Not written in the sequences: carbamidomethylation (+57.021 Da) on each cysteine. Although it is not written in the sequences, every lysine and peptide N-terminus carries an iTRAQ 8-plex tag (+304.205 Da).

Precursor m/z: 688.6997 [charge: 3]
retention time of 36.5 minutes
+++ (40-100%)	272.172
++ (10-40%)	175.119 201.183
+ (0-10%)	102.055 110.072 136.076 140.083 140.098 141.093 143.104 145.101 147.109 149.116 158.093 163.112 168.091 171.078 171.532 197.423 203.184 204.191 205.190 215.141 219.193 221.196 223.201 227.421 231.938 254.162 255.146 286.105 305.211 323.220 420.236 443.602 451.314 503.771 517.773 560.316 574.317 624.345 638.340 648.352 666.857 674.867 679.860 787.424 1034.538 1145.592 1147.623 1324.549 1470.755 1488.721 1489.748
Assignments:
* 175.119 = y1
* 272.172 = y2
* 420.236 = b1
* 648.352 = b3
* 1034.538 = b6
* 517.773 = b6²⁺
* 1147.623 = b7
* 574.317 = b7²⁺
* 638.340 = b8²⁺
* 158.093 = y1-NH3
* 254.162 = y2-H2O
* 255.146 = y2-NH3
* 787.424 = b4-NH3
* 679.860 = b9-H2O²⁺
* 102.055 = immonium E
* 305.211 = intact tag
Best match: N(+0.98)IDRTELQTITSDPR
Confidence in the match: 98%
Also possible: none in contention
Chemical formula: C79[13C]7H146N25[15N]O32 | Precursor mass error: -1.4 ppm | Share of listed intensity explained: 59% | Cleavages seen: 7 of 14 | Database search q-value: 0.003

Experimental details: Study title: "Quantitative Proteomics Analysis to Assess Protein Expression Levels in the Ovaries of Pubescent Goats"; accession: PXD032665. The sample was taken from Capra hircus. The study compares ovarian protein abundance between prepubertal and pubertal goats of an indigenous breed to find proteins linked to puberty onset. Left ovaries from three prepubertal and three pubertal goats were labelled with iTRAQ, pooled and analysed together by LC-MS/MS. Sample details: strain: Anhui white goat; material: ovary; itraq mix: prepubertal and pubertal ovaries. Proteolysis was carried out with trypsin. Which instrument? Q Exactive HF.